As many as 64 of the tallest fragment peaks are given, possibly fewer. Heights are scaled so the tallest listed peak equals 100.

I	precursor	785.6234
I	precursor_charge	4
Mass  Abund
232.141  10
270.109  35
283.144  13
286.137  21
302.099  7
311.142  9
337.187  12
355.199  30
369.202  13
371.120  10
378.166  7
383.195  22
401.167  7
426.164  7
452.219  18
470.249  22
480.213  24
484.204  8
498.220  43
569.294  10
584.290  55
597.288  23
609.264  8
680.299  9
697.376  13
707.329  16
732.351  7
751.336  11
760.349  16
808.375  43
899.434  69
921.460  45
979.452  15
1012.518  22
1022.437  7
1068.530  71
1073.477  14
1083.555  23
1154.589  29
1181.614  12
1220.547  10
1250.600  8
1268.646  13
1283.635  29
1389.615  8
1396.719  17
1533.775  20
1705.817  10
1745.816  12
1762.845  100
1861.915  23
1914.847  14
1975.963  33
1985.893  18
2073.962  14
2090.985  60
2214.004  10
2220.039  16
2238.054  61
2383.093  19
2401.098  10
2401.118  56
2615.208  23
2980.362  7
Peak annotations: 232.141 (y2) | 369.202 (y3) | 470.249 (y4) | 584.290 (y5) | 697.376 (y6) | 899.434 (y8) | 1012.518 (y9) | 1083.555 (y10) | 1154.589 (y11) | 1283.635 (y12) | 1396.719 (y13) | 1533.775 (y14) | 1705.817 (y16) | 1762.845 (y17) | 1861.915 (y18) | 1975.963 (y19) | 2090.985 (y20) | 2238.054 (y21) | 2401.118 (y22) | 1250.600 (y23 2+) | 2615.208 (y24) | 1985.893 (b19) | 1745.816 (y17-NH3) | 2073.962 (y20-NH3) | 2220.039 (y21-H2O) | 2383.093 (y22-H2O) | 2980.362 (y28-NH3) | 270.109 (int PDG) | 286.137 (int DGI) | 378.166 (int DVY) | 383.195 (int PDGI) | 401.167 (int DGID) | 426.164 (int YFD) | 498.220 (int PDGID) | 597.288 (int PDGIDV)
Putative IDs:
1. AAPDGIDVYFDNVGGDHLEAAIDSLNTHGR, probability 99%
PTMs: none | Molecular formula: C135H203N39O48 | Precursor mass error: +0.1 ppm | Cleavages seen: 21 of 29 | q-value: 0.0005 | Protein: NADP-dependent oxidoreductase YfmJ (yfmJ3, A0ABY3Z913) | Observed mass: 3138.464 Da | Order not shown by the fragments: A1-I6, G15-D16, D23-S24, G29-R30

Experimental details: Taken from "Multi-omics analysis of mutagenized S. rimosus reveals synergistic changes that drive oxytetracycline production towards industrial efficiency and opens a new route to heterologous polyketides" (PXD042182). The biological source of the sample is Streptomyces rimosus subsp. rimosus. Recorded for this sample: material: cells. The proteins were cleaved with trypsin. Note that the instrument was Q Exactive HF. Fragment peaks have been charge-reduced to 1+ wherever their charge could be determined.